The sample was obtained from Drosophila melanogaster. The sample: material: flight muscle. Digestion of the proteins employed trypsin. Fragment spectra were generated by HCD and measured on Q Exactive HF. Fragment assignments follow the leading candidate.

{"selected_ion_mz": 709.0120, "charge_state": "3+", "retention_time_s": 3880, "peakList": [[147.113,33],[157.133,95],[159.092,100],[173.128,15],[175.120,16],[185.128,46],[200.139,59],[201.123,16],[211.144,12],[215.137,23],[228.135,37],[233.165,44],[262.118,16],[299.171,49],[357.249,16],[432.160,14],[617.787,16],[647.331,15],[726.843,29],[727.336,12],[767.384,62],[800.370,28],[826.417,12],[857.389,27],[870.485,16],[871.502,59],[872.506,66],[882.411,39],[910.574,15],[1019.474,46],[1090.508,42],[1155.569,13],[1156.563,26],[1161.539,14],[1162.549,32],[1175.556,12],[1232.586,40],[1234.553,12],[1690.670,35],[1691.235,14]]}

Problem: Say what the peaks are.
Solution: 157.13 = a2; 767.38 = y6; 200.14 = int. IN-CO; 299.17 = b3; 1019.47 = y8; 185.13 = b2; 1090.51 = y9; 1232.59 = y11; 882.41 = y7; 228.14 = int. IN; 726.84 = y13++; 800.37 = y14++; 857.39 = y15++; 262.12 = int. NF; 175.12 = y1; 1161.54 = y10

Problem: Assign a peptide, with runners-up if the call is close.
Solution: AININFGYAAAHDGVC[Carbamidomethyl]YLR
How sure: secure, 99%

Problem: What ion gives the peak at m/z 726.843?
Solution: m/z 726.843: y13++, the last 13 residues (GYAAAHDGVCYLR), charge 2+.

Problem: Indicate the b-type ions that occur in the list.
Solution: b2 and b3.

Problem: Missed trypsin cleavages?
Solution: It has none.

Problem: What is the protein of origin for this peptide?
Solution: Probable glutamine--tRNA ligase (GlnRS, Q9Y105), residues 286 to 304.